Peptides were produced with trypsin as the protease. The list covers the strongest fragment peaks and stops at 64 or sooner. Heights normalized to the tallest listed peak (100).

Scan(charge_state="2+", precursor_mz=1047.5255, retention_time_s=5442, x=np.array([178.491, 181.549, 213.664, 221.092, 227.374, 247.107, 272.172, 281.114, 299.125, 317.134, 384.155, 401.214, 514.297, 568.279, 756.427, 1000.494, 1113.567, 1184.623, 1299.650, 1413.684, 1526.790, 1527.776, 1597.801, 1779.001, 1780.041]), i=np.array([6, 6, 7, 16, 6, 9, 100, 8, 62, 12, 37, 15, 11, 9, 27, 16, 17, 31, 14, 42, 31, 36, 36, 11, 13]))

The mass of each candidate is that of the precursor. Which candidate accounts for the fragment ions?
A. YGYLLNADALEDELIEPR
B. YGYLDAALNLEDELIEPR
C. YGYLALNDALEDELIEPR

The answer is C. Number of matched b and y ions: 11 for A, 9 for B and 14 for C.

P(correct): 0.99
Peaks accounted for: b2 at 221.092, y2 at 272.172, b3 at 384.155, y3 at 401.214, y4 at 514.297, b5 at 568.279, y6 at 756.427, y8 at 1000.494, y9 at 1113.567, y10 at 1184.623, y11 at 1299.650, y12 at 1413.684, y13 at 1526.790, y13 isotope at 1527.776, y14 at 1597.801